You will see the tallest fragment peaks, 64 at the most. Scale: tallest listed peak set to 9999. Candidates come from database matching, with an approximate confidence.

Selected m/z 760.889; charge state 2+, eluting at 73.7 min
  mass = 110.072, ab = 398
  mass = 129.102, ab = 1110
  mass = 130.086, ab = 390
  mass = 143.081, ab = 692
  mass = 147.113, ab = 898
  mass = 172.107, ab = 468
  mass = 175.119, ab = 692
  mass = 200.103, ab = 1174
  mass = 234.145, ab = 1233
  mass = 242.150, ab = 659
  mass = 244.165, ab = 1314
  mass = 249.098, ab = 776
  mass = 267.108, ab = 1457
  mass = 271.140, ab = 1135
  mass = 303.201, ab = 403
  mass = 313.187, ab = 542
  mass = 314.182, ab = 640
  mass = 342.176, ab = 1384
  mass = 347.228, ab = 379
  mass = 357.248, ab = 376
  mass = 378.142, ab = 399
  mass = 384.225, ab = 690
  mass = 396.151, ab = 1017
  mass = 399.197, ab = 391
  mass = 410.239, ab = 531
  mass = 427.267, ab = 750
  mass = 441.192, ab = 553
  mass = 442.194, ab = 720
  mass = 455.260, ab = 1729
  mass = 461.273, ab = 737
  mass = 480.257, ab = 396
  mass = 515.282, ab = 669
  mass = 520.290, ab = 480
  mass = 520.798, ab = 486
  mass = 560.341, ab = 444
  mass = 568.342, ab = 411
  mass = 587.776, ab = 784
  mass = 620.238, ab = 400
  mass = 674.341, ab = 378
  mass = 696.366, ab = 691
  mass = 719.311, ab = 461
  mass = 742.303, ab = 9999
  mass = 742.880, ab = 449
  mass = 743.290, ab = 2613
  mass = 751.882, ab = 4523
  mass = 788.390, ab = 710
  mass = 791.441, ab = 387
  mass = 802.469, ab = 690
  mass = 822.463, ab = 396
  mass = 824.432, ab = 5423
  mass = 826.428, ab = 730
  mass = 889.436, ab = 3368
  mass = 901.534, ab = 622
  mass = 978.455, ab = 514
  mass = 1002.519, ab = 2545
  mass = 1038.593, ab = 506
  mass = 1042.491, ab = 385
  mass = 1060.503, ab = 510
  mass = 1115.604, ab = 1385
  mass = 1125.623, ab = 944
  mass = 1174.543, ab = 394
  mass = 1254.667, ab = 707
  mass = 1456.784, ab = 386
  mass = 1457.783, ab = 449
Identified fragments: 147.113: y1; 234.145: y2; 347.228: y3; 461.273: y4; 560.341: y5; 802.469: y7; 901.534: y8; 1038.593: y9; 1125.623: y10; 1254.667: y11; 696.366: y12 2+; 267.108: b2; 396.151: b3; 620.238: b5; 719.311: b6; 1060.503: b9; 1174.543: b10; 587.776: b10 2+; 129.102: y1-H2O; 130.086: y1-NH3; 249.098: b2-H2O; 378.142: b3-H2O; 1042.491: b9-H2O; 751.882: prec-H2O 2+; 110.072: Imm-H
Candidate peptides:
1) EHESHVEIVNLSK, probability 99%
Elemental formula: C65H105N19O23 | Calculated mass: 1519.7631 Da | Explained intensity: 31% | Bonds covered: 11 of 12 | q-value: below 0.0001 | Precursor neutral mass: 1519.763 Da | Residues whose order the peaks leave open: E7-I8

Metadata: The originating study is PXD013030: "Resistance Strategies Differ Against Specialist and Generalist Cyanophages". Conditions of this sample: organism: Synechococcus; treatment: cyanophage infection. The digesting enzyme was trypsin. Spectra were acquired by HCD fragmentation; the instrument was Q Exactive.